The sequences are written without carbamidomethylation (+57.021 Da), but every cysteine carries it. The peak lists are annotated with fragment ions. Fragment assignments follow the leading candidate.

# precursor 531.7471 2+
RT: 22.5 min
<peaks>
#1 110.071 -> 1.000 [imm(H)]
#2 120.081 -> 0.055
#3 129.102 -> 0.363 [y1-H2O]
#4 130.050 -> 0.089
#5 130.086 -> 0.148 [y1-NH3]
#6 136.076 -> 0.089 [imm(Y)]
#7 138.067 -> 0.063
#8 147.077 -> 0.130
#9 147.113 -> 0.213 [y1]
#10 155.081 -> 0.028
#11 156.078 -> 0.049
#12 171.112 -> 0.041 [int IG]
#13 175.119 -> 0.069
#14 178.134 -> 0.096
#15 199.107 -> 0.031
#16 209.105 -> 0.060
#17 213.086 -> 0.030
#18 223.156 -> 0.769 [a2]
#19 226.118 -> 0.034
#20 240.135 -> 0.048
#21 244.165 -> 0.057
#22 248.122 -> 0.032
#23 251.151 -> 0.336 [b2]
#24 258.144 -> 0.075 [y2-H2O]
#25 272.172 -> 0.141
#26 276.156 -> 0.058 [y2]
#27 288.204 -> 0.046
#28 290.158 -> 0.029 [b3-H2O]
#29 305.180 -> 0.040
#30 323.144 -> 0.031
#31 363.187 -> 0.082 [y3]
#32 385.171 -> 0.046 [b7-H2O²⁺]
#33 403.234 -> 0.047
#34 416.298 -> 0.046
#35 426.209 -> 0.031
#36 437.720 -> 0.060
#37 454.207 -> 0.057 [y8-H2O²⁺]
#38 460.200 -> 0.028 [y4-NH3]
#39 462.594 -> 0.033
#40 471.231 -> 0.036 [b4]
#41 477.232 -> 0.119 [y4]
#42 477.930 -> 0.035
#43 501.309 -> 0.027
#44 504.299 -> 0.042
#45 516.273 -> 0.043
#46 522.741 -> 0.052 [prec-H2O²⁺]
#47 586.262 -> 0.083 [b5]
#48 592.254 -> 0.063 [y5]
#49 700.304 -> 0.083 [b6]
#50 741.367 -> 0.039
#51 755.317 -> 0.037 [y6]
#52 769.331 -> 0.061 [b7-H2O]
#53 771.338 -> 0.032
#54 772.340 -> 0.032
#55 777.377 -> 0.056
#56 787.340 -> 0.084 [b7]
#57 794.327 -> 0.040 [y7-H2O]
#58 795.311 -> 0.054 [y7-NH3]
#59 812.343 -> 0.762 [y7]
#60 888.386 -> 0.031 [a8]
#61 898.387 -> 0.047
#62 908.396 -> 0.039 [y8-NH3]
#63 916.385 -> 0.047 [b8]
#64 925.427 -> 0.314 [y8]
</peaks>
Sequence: HIGYDNSEK [99%]
Elemental formula: C45H67N13O17
Calculated monoisotopic mass: 1061.4778 Da
Precursor error: +1.7 ppm
Intensity explained: 76%
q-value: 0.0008
Protein's organism: Danio rerio

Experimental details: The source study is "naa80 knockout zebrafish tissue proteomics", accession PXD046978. The sample originates from Danio rerio. Protease for the digest: trypsin. Measured on Orbitrap Exploris 480 (HCD).